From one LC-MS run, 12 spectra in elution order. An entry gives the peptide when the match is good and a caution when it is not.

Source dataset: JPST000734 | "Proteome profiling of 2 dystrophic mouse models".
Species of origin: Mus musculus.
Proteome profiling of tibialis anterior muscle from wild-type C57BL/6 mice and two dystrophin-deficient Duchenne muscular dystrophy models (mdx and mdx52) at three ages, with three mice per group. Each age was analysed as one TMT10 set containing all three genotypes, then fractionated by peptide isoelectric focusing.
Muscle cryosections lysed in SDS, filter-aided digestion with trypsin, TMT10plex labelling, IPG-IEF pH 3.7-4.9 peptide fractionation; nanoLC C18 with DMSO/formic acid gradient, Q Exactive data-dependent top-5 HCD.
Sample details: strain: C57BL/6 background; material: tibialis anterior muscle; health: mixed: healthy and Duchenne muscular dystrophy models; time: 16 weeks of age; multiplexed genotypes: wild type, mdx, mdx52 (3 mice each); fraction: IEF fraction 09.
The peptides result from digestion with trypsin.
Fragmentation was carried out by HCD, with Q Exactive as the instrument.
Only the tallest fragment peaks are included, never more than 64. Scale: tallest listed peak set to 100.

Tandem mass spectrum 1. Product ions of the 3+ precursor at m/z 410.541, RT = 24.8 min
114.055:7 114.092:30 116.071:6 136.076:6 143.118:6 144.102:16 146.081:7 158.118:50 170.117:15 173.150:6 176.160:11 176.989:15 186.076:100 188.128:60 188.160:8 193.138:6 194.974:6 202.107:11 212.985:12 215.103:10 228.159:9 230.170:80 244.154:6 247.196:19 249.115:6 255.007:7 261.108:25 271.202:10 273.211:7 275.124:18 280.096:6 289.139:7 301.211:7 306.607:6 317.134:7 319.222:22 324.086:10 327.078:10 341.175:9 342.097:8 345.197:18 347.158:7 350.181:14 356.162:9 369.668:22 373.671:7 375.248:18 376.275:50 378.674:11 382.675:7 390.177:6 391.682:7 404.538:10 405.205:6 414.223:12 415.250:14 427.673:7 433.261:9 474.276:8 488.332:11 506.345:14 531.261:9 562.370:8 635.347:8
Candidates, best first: no confident match

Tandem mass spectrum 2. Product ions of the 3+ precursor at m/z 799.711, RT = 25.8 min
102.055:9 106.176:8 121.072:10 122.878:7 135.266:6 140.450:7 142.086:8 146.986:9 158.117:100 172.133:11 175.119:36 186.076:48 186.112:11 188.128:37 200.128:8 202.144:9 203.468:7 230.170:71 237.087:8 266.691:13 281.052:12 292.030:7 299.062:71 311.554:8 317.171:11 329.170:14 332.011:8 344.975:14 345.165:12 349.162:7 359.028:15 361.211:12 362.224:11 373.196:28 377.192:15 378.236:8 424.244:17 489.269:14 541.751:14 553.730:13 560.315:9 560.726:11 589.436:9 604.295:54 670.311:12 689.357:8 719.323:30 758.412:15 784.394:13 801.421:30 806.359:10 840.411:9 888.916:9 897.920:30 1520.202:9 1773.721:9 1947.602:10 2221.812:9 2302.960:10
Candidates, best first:
#1 [TMT6plex]-MQN[Deamidated]DSAENETAEGEEK[TMT6plex]R (confidence 0.99)
Modified residues: a TMT 6/10/11-plex tag on the N-terminus, deamidation on N3 and a TMT 6/10/11-plex tag on K16 | Chemical formula: C90[13C]8H159N25[15N]2O40S | Theoretical neutral mass: 2396.1167 Da | Matched intensity: 26% | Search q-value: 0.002 | Taxon: Mus musculus
Fragment annotation:
  102.055 Imm-E
  175.119 y1+
  230.170 intact tag
  266.691 y2++
  361.211 b1+
  424.244 y5++
  489.269 b2+
  604.295 b3+
  719.323 b4+
  806.359 b5+

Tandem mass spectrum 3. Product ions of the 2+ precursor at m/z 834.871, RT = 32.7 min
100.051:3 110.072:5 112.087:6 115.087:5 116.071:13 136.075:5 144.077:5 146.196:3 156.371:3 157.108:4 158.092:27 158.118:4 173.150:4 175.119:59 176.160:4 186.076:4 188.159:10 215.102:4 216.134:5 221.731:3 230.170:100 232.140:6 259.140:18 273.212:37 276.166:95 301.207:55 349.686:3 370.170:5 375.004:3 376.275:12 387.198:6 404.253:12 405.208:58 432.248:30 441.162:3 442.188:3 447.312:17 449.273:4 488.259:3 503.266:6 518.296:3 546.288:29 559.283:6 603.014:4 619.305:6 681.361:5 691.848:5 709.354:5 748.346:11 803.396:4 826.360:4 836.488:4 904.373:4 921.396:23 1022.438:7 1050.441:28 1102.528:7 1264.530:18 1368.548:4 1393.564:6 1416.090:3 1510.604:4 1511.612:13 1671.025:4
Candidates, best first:
#1 [TMT6plex]-AMNYD[Dehydrated]DEVDETR (confidence 0.45)
#2 [TMT6plex]-AMNYDD[Dehydrated]EVDETR (confidence 0.45)
Taxon: Mus musculus
Fragment annotation (top candidate):
  112.087 Imm-R-NH3
  136.075 Imm-Y
  157.108 y1-H2O+
  158.092 y1-NH3+
  175.119 y1+
  215.102 internal-VD
  230.170 intact tag
  259.140 y2-NH3+
  273.212 a1+
  276.166 y2+
  301.207 b1+
  387.198 y3-H2O+
  404.253 a2+
  405.208 y3+
  432.248 b2+
  441.162 internal-D[Dehydrated]DEV
  518.296 a3+
  546.288 b3+
  619.305 y5+
  681.361 a4+
  709.354 b4+
  748.346 y6+
  826.360 precursor-NH3++
  904.373 b6-NH3+
  921.396 b6+
  1022.438 a7+
  1050.441 b7+
  1264.530 b9+
  1368.548 y11+
  1393.564 b10+

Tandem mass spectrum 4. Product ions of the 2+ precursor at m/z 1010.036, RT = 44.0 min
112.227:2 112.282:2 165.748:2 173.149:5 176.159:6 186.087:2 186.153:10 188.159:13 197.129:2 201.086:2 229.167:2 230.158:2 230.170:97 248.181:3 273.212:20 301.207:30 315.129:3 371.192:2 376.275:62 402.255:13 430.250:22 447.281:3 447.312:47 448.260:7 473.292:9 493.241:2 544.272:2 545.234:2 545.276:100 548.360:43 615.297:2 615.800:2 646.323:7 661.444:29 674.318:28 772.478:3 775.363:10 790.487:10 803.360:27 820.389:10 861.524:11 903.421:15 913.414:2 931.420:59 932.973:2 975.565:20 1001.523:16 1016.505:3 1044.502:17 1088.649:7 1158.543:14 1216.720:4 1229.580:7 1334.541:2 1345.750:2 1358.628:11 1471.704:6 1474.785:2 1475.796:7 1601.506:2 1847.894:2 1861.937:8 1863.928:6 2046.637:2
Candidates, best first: unassigned

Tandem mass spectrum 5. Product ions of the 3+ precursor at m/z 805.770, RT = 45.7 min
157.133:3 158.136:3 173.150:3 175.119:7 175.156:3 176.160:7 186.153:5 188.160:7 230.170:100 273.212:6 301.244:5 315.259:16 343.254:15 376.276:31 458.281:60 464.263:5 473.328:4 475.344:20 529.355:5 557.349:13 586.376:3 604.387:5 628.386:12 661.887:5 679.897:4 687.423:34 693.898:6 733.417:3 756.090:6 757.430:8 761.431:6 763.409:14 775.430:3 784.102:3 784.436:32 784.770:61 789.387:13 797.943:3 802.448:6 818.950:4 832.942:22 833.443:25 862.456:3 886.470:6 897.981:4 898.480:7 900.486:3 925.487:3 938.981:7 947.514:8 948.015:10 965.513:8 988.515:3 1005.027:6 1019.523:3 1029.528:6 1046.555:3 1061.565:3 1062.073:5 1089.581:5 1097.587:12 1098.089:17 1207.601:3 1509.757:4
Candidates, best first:
#1 [TMT6plex]-IDVAEEE[Methyl]K[TMT6plex]YDM[Oxidation]EVK[TMT6plex] (confidence 0.55)
#2 [TMT6plex]-IDVAEE[Methyl]EK[TMT6plex]YDM[Oxidation]EVK[TMT6plex] (confidence 0.30)
Taxon: Mus musculus
Fragment annotation (top candidate):
  230.170 intact tag
  315.259 a1+
  343.254 b1+
  376.276 y1+
  458.281 b2+
  475.344 y2+
  529.355 a3+
  557.349 b3+
  586.376 y3-H2O+
  604.387 y3+
  628.386 b4+
  687.423 y4-CH4SO+
  693.898 b8++
  733.417 y4-H2O+
  757.430 b5+
  775.430 b9++
  784.436 precursor-CH4SO+++
  784.770 precursor-CH4SO+++ M+1
  802.448 y5-CH4SO+
  832.942 b10++
  833.443 b10++ M+1
  886.470 b6+
  965.513 y6-CH4SO+
  1029.528 b7+

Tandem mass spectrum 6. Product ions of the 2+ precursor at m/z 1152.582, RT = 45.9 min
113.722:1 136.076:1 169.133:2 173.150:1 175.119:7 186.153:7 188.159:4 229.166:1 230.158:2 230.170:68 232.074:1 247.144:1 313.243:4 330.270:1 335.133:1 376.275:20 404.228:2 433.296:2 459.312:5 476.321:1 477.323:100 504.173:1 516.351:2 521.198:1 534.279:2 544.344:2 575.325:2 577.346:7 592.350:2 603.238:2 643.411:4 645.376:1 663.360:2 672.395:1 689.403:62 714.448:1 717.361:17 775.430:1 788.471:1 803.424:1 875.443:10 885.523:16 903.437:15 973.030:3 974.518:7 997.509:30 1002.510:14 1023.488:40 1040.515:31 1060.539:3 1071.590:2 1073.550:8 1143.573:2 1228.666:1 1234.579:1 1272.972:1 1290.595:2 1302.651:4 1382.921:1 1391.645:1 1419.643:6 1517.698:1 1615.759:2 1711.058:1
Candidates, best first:
#1 [TMT6plex]-GSDK[Succinyl]WVAC[Carbamidomethyl]GEPVPDTK[TMT6plex] (confidence 0.90)
Modified residues: a TMT 6/10/11-plex tag on the N-terminus, succinylation on K4, carbamidomethylation on C8 and a TMT 6/10/11-plex tag on K16 | Chemical formula: C95[13C]8H160N22[15N]2O33S | Theoretical neutral mass: 2303.1509 Da | Matched intensity: 67% | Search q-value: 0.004 | Taxon: Mus musculus
Fragment annotation:
  230.170 intact tag
  232.074 internal-AC[Carbamidomethyl]
  376.275 y1+
  459.312 y2-H2O+
  477.323 y2+
  575.325 y3-NH3+
  592.350 y3+
  689.403 y4+
  717.361 b4+
  788.471 y5+
  875.443 a5+
  885.523 y6+
  903.437 b5+
  974.518 a6+
  1002.510 b6+
  1071.590 y8+
  1073.550 b7+
  1143.573 precursor-H2O++
  1290.595 b9+
  1302.651 y10+
  1391.645 a10+
  1419.643 b10+
  1615.759 b12+

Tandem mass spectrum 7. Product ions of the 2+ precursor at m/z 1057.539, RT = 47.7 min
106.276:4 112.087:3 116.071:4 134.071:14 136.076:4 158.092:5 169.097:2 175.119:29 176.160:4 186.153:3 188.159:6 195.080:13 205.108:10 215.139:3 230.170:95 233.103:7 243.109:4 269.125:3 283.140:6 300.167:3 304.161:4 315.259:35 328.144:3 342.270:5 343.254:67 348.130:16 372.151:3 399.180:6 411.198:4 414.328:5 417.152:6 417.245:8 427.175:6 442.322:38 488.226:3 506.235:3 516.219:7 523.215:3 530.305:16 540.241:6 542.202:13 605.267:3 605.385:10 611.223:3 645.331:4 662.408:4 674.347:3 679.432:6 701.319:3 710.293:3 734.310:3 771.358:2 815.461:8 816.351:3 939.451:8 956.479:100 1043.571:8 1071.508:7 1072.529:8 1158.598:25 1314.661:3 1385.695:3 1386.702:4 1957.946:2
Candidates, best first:
#1 [TMT6plex]-IVYGH[Oxidation]LDDPANQEIER (confidence 0.90)
Modified residues: a TMT 6/10/11-plex tag on the N-terminus and oxidation on H5 | Chemical formula: C89[13C]4H145N24[15N]O31 | Theoretical neutral mass: 2113.0643 Da | Matched intensity: 70% | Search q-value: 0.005 | Taxon: Mus musculus
Fragment annotation:
  112.087 Imm-R-NH3
  136.076 Imm-Y
  158.092 y1-NH3+
  169.097 internal-PA
  175.119 y1+
  230.170 intact tag
  243.109 internal-NQ
  283.140 internal-PAN
  304.161 y2+
  315.259 a1+
  343.254 b1+
  372.151 internal-NQE
  411.198 internal-PANQ
  414.328 a2+
  417.245 y3+
  442.322 b2+
  540.241 internal-PANQE
  605.385 b3+
  662.408 b4+
  674.347 y5+
  771.358 y6-NH3+
  815.461 b5+
  939.451 y8-NH3+
  956.479 y8+
  1043.571 b7+
  1071.508 y9+
  1158.598 b8+

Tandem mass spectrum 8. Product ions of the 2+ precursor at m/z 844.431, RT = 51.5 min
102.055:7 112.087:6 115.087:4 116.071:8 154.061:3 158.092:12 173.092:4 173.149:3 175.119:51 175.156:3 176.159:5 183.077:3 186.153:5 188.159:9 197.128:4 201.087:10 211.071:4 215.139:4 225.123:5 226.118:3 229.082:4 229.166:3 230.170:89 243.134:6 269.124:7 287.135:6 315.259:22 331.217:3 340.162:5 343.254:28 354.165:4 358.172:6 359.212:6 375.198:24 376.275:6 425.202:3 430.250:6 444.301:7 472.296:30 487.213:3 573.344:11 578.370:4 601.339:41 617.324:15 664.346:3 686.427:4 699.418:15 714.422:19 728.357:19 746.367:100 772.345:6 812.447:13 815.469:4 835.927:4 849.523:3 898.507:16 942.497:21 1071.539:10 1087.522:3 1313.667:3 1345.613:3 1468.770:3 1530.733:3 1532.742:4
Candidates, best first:
#1 [TMT6plex]-LEQ[Deamidated]LQGPQEMER (confidence 0.40)
Fragment annotation:
  102.055 Imm-E
  112.087 Imm-R-NH3
  158.092 y1-NH3+
  175.119 y1+
  230.170 intact tag
  287.135 y2-NH3+
  315.259 a1+
  343.254 b1+
  444.301 a2+
  472.296 b2+
  573.344 a3+
  601.339 b3+
  686.427 a4+
  714.422 b4+
  1087.522 y9+
  1345.613 y11+

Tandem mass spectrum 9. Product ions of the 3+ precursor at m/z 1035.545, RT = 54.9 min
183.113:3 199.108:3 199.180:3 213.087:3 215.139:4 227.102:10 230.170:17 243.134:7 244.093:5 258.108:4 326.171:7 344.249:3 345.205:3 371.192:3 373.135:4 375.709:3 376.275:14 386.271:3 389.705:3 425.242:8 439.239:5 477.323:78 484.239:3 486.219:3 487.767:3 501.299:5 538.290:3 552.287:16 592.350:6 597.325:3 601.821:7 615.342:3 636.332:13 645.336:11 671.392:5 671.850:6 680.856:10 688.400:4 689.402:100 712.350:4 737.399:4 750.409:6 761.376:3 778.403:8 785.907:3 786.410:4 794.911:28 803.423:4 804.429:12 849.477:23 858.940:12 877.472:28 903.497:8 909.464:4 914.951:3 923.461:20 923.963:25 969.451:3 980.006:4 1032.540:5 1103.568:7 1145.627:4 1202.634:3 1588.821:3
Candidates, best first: unidentified

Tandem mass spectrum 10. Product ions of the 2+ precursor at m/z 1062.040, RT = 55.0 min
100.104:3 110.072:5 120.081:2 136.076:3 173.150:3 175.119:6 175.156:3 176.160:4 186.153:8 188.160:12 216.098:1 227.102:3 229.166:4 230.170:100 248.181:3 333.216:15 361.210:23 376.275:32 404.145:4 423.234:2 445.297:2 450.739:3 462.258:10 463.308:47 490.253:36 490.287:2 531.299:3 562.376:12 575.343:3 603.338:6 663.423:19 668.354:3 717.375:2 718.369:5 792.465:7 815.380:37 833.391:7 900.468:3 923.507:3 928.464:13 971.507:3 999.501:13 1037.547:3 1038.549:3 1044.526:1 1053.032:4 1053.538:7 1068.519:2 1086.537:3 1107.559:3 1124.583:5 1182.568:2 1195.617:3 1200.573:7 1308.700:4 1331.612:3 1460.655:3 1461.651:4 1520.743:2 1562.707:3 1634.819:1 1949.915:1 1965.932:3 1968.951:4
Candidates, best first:
#1 [TMT6plex]-MEIDD[Dehydrated]LASNMETVSK[TMT6plex] (confidence 0.85)
Modified residues: a TMT 6/10/11-plex tag on the N-terminus, dehydration on D5 and a TMT 6/10/11-plex tag on K15 | Chemical formula: C84[13C]8H153N19[15N]2O31S2 | Theoretical neutral mass: 2122.0692 Da | Matched intensity: 82% | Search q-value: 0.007 | Taxon: Mus musculus
Fragment annotation:
  230.170 intact tag
  333.216 a1+
  361.210 b1+
  376.275 y1+
  445.297 y2-H2O+
  462.258 a2+
  463.308 y2+
  490.253 b2+
  562.376 y3+
  575.343 a3+
  603.338 b3+
  663.423 y4+
  718.369 b4+
  792.465 y5+
  815.380 b5+
  900.468 a6+
  923.507 y6+
  928.464 b6+
  971.507 a7+
  999.501 b7+
  1037.547 y7+
  1038.549 y7+ M+1
  1053.032 precursor-H2O++
  1053.538 precursor-H2O++ M+1
  1068.519 b8-H2O+
  1086.537 b8+
  1107.559 y8-NH3+
  1124.583 y8+
  1182.568 b9-H2O+
  1195.617 y9+
  1200.573 b9+
  1308.700 y10+
  1331.612 b10+
  1460.655 b11+
  1461.651 b11+ M+1
  1520.743 y12+

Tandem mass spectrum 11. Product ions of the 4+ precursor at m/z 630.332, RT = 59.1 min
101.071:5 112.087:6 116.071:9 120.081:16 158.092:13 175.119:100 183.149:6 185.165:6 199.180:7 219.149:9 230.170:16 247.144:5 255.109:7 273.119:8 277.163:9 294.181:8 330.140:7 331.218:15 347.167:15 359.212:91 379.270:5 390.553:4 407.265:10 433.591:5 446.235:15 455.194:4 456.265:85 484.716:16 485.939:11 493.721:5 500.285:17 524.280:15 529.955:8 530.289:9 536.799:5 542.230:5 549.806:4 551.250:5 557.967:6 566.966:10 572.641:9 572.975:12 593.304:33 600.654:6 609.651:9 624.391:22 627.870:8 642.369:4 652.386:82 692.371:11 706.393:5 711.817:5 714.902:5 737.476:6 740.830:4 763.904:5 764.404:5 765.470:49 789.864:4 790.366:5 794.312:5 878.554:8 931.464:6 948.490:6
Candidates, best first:
#1 [TMT6plex]-EPPVLIVTPLEDQQVFVGDR plus a potassium ion in place of a proton (+37.956 Da), site not determined (confidence 0.90)
Taxon: Mus musculus
Fragment annotation:
  101.071 Imm-Q
  112.087 Imm-R-NH3
  120.081 Imm-F
  158.092 y1-NH3+
  175.119 y1+
  219.149 internal-VF-CO
  230.170 intact tag
  247.144 internal-VF
  273.119 y2-NH3+
  294.181 internal-PPV
  330.140 y3-NH3+
  331.218 a1+
  347.167 y3+
  359.212 b1+
  407.265 internal-PPVL
  446.235 y4+
  456.265 b2+
  542.230 y9-H2O++
  593.304 y5+
  624.391 a4+
  652.386 b4+
  692.371 y6+
  711.817 y12-H2O++
  737.476 a5+
  765.470 b5+
  878.554 b6+
  931.464 y8-NH3+
  948.490 y8+

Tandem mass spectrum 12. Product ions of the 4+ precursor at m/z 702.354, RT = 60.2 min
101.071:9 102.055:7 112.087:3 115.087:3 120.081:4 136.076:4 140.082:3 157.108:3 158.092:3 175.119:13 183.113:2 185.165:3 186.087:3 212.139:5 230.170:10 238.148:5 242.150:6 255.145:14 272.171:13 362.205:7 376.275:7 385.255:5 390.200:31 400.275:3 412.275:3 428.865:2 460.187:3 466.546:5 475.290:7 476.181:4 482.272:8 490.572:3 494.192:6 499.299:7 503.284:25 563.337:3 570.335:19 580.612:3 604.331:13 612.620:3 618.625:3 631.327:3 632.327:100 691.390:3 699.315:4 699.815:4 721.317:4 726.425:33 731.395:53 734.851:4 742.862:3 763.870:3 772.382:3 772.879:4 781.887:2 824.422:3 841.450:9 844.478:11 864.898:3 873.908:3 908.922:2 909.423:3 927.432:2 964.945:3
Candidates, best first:
#1 [TMT6plex]-C[Carbamidomethyl]LEVLQASDNVLENLDGVANLPR plus a calcium ion in place of two protons (+37.947 Da), site not determined (confidence 0.90)
Taxon: Mus musculus
Fragment annotation:
  101.071 Imm-Q
  102.055 Imm-E
  112.087 Imm-R-NH3
  157.108 y1-H2O+
  158.092 y1-NH3+
  175.119 y1+
  186.087 internal-AN
  230.170 intact tag
  242.150 internal-LQ
  255.145 y2-NH3+
  272.171 y2+
  362.205 a1+
  385.255 y3+
  390.200 b1+
  475.290 a2+
  482.272 y4-NH3+
  494.192 internal-NVLE[Cation:Ca]
  499.299 y4+
  503.284 b2+
  570.335 y5+
  604.331 a3+
  632.327 b3+
  726.425 y7+
  731.395 b4+
  772.382 y14-H2O++
  772.879 y14-NH3++
  824.422 y8-NH3+
  841.450 y8+
  844.478 b5+
  873.908 y16-NH3++
  908.922 y17-H2O++
  909.423 y17-NH3++